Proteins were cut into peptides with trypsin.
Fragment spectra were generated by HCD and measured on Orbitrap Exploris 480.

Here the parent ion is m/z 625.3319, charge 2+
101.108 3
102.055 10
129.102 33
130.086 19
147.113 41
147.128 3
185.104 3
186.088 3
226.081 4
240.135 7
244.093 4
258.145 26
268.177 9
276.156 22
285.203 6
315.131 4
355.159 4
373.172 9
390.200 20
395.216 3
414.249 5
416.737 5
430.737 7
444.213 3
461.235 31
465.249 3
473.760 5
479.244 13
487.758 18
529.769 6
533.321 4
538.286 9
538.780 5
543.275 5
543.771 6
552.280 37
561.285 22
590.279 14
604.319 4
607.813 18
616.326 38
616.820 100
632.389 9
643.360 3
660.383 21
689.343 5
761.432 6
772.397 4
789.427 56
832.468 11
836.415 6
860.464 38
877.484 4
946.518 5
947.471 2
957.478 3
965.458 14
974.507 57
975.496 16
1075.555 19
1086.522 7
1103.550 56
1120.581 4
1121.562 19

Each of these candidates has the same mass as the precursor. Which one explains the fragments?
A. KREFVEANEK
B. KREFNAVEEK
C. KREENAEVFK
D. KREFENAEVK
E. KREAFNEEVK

KREFVEANEK, candidate A. A count of matched b and y ions gives 21 for A, 13 for B, 9 for C, 10 for D and 9 for E.

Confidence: confident, 99%
Assignments: [(616.820, "p-NH3 2+"), (974.507, "b8"), (1103.550, "b9"), (789.427, "b6"), (147.113, "y1"), (860.464, "b7"), (616.326, "p-H2O 2+"), (552.280, "b9 2+"), (129.102, "y1-H2O"), (461.235, "y4"), (258.145, "y2-H2O"), (561.285, "y9 2+"), (276.156, "y2"), (660.383, "b5"), (390.200, "y3"), (1075.555, "a9"), (1121.562, "y9"), (130.086, "y1-NH3"), (487.758, "b8 2+"), (590.279, "y5"), (965.458, "y8"), (479.244, "b8-NH3 2+"), (832.468, "a7"), (102.055, "immonium E"), (632.389, "a5"), (373.172, "y3-NH3"), (268.177, "b2-NH3"), (1086.522, "b9-NH3"), (430.737, "b7 2+"), (543.771, "b9-NH3 2+"), (761.432, "a6"), (285.203, "b2"), (836.415, "y7"), (689.343, "y6"), (946.518, "a8"), (543.275, "b9-H2O 2+"), (414.249, "b3"), (315.131, "int. EAN"), (244.093, "int. NE"), (226.081, "int. NE-H2O"), (772.397, "b6-NH3"), (957.478, "b8-NH3"), (643.360, "b5-NH3"), (101.108, "a1"), (444.213, "y4-NH3"), (395.216, "b6 2+"), (186.088, "int. AN")]